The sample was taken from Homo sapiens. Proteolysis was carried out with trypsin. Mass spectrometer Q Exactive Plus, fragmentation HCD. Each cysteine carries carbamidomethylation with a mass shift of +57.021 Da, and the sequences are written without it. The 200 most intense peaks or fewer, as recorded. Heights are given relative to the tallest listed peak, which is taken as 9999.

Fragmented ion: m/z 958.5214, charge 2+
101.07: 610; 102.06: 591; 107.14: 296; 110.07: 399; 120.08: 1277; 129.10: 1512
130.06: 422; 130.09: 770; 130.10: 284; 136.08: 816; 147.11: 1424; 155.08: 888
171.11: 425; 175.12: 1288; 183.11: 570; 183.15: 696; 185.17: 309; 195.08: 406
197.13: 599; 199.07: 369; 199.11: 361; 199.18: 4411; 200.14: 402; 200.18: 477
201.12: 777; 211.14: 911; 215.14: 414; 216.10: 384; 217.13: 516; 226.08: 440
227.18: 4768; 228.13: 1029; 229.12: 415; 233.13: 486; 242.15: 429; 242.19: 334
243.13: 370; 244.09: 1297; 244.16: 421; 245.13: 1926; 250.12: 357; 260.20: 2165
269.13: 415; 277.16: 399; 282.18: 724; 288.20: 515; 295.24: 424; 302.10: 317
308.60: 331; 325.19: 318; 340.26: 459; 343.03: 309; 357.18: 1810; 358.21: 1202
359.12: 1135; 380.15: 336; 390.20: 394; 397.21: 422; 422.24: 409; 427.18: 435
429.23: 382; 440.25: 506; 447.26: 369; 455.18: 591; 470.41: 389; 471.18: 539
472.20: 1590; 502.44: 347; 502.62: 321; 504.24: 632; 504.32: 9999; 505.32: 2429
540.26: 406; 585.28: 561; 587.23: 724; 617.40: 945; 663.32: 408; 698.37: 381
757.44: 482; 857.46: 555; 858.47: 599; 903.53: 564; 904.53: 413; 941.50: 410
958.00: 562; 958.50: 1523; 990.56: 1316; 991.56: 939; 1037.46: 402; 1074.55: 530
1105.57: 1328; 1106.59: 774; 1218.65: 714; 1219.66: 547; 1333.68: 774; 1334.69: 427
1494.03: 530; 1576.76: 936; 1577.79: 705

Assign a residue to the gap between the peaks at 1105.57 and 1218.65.
The match is leucine or isoleucine (L/I): gap 113.08, residue mass 113.08.

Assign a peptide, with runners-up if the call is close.
LIINEDLDSGTQIPFIK, 0.99

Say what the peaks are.
imm(Q) at 101.07 | imm(E) at 102.06 | imm(F) at 120.08 | y1-H2O at 129.10 | y1-NH3 at 130.09 | y1 at 147.11 | internal IP-CO at 183.15 | a2 at 199.18 | internal IN-CO at 200.14 | a2 M+1 at 200.18 | internal DL-CO at 201.12 | internal IP at 211.14 | internal NE-CO at 216.10 | internal PF-CO at 217.13 | internal NE-H2O at 226.08 | b2 at 227.18 | internal IN at 228.13 | internal DL at 229.12 | internal QI at 242.15 | y2-H2O at 242.19 | internal NE at 244.09 | internal PF at 245.13 | y2 at 260.20 | b3 at 340.26 | internal INE at 357.18 | internal IPF at 358.21 | internal NED at 359.12 | internal TQIP at 440.25 | internal INED at 472.20 | y4 at 504.32 | y4 M+1 at 505.32 | y5 at 617.40 | b6 at 698.37 | y8 at 903.53 | y8 M+1 at 904.53 | y9 at 990.56 | y9 M+1 at 991.56 | y10 at 1105.57 | y10 M+1 at 1106.59 | y11 at 1218.65 | y11 M+1 at 1219.66 | y12 at 1333.68 | y12 M+1 at 1334.69 | y14 at 1576.76

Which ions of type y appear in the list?
y1, y2, y4, y5, y8, y9, y10, y11, y12 and y14.